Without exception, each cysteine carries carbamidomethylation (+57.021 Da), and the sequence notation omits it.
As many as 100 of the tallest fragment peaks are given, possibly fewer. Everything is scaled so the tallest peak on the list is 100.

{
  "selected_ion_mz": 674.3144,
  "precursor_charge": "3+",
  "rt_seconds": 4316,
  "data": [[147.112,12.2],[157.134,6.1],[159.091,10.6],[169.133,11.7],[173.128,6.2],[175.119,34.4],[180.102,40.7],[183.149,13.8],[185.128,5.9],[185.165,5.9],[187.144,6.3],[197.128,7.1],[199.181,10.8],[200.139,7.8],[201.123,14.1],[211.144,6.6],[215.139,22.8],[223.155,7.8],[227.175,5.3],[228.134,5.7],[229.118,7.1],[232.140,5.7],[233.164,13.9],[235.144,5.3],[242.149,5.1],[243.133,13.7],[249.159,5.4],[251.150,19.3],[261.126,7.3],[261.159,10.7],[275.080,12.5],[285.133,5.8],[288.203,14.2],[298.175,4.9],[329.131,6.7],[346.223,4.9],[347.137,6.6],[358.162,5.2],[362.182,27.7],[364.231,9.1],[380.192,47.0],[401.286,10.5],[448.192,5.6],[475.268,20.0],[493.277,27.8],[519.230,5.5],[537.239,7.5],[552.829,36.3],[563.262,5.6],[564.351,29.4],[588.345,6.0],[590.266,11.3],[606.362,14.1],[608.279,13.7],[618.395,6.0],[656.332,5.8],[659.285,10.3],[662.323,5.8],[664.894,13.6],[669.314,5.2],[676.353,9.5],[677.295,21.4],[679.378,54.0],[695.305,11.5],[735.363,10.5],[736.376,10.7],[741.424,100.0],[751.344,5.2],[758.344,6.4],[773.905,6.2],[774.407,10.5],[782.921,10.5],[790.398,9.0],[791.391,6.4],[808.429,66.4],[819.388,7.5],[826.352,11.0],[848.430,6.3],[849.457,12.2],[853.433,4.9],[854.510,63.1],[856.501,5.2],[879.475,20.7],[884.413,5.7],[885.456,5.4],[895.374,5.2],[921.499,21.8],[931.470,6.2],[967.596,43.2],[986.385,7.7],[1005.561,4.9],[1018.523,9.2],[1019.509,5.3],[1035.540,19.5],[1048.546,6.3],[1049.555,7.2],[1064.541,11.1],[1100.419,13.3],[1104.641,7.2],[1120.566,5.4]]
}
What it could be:
#1 EQAHAASMCNLEDYLLR (very high, 99%)
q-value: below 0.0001; Species: Nasonia vitripennis; Residues the ladder does not order: E1-A5
What each peak is: 175.119 (y1), 288.203 (y2), 401.286 (y3), 564.351 (y4), 679.378 (y5), 808.429 (y6), 921.499 (y7), 1035.540 (y8), 537.239 (b5), 608.279 (b6), 695.305 (b7), 826.352 (b8), 986.385 (b9), 1100.419 (b10), 790.398 (y6-H2O), 791.391 (y6-NH3), 1018.523 (y8-NH3), 448.192 (b4-H2O), 519.230 (b5-H2O), 590.266 (b6-H2O), 677.295 (b7-H2O), 358.162 (internal LED)

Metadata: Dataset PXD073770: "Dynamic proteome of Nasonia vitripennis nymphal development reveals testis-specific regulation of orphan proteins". The biological material was derived from Nasonia vitripennis. Proteins were proteolysed with trypsin. Instrument: Q Exactive HF.